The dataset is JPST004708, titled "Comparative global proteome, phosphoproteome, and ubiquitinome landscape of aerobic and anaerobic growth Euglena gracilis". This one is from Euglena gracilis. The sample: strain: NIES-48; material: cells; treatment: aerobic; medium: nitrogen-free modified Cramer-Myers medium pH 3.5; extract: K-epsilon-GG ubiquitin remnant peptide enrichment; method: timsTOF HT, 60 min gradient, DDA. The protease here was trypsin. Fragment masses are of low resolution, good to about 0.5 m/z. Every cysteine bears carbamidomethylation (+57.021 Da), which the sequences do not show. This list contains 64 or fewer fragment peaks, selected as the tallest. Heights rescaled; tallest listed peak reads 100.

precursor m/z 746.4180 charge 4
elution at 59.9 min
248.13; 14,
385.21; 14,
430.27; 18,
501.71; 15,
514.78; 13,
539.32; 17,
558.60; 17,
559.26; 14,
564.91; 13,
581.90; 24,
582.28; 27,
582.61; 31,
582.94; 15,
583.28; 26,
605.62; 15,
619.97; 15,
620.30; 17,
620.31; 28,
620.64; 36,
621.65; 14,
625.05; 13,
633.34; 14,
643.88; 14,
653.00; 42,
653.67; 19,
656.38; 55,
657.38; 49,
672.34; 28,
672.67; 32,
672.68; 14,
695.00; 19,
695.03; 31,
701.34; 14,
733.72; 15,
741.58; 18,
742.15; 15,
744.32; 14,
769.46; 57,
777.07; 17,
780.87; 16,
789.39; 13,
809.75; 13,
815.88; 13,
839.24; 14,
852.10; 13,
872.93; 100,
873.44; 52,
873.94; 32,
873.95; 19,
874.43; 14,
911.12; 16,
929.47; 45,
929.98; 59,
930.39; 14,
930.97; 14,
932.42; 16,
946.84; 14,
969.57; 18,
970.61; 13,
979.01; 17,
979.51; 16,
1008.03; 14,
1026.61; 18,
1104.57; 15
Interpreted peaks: 385.21 b3-H2O or y7++ | 430.27 y4 | 501.71 b8++ | 559.26 y5 | 582.61 b15+++ | 619.97 y12++ or b16+++ | 653.00 b17+++ | 656.38 y6 | 672.34 b18+++ or b11++ | 701.34 b6-NH3 or b19+++ | 742.15 parent-H2O++++ | 769.46 y7 | 780.87 b13++ | 872.93 b15++ | 929.98 b16++ | 969.57 y9 | 970.61 y9 iso1 | 979.01 b17++ | 1008.03 b18++ | 1026.61 y10
Leading candidate: M(ox)RVSEVFHARLSMLAIVGSILPELLGK
Confidence: 0.80
Other contenders: MRVSEVFHARLSM(ox)LAIVGSILPELLGK (0.20)